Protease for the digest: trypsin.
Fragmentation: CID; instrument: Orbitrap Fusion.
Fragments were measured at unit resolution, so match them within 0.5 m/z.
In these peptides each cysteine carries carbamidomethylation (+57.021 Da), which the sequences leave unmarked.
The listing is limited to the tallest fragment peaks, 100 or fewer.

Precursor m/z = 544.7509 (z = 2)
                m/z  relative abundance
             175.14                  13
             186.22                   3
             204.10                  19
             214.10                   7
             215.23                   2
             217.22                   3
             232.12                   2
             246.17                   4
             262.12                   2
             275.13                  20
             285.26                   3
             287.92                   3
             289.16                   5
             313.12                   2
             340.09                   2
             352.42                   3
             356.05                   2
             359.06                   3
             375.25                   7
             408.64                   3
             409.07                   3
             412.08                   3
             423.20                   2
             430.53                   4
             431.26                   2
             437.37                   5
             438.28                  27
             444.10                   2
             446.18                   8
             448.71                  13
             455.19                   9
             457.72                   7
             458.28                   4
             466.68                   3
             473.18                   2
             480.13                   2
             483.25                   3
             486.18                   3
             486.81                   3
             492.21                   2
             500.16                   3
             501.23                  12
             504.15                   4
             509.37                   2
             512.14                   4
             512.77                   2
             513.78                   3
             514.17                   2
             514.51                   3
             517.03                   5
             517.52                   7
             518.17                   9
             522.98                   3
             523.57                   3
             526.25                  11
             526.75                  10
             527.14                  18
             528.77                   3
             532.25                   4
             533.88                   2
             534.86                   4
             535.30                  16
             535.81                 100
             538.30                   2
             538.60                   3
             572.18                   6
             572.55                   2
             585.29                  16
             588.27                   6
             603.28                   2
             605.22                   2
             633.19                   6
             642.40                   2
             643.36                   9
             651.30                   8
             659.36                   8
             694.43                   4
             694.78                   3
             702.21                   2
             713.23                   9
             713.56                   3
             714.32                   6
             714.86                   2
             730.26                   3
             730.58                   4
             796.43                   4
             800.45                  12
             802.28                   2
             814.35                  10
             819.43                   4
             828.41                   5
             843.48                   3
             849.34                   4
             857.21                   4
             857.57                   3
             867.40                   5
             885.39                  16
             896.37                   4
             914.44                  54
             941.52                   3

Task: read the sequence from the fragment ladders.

Precursor at m/z 544.7509 and 2+, hence neutral mass 1087.487 Da.

y-ion ladder, read starting at the C-terminus, from H2O plus a proton (19.018):
y(n) 275.13: +256.11 = tentatively K/Q + K/Q
y(n) 438.28: +163.15 = Y
y(n) 585.29: +147.01 = F
y(n) 713.23: +127.94 = K/Q
y(n) 800.45: +87.22 = S
y(n) 914.44: +113.99 = tentatively N, or G + G
Between the last y ion and the whole peptide (MH+): 174.05 = tentatively S + S

b ladder, starting at 1.007 for a proton, read from the N-terminus:
b2 175.14: +174.13 = tentatively S + S
b3 232.12: +56.98 = G
b4 289.16: +57.04 = G
b6 504.15: +214.99 = a gap, perhaps K/Q + S, or N + T
b7 651.30: +147.15 = F
b8 814.35: +163.05 = Y
b9 885.39: +71.04 = A
From the final b ion to the whole peptide (MH+ minus water): 185.09 = a gap, perhaps A + N, or G + K/Q

Sequence with mass gaps: [174.13]GGS(K/Q)FYA[185.09].

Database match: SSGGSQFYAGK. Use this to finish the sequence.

174.13: SS, 174.064 by calculation
185.09: GK, 185.116 by calculation
The whole peptide comes to 1087.493 Da, against 1087.487 measured.

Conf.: 99%
Explained peaks:
mz,ion
535.81,p-H2O++
914.44,y9+
438.28,y4+
275.13,y3+
204.10,y2+ or a3+
585.29,y5+
885.39,b9+
175.14,b2+
448.71,y9-H2O++
501.23,y10++
800.45,y7+
814.35,b8+
713.23,y6+
651.30,b7+
214.10,b3-H2O+
867.40,b9-H2O+
289.16,b4+
796.43,b8-H2O+
504.15,b6+
486.18,b6-H2O+
232.12,b3+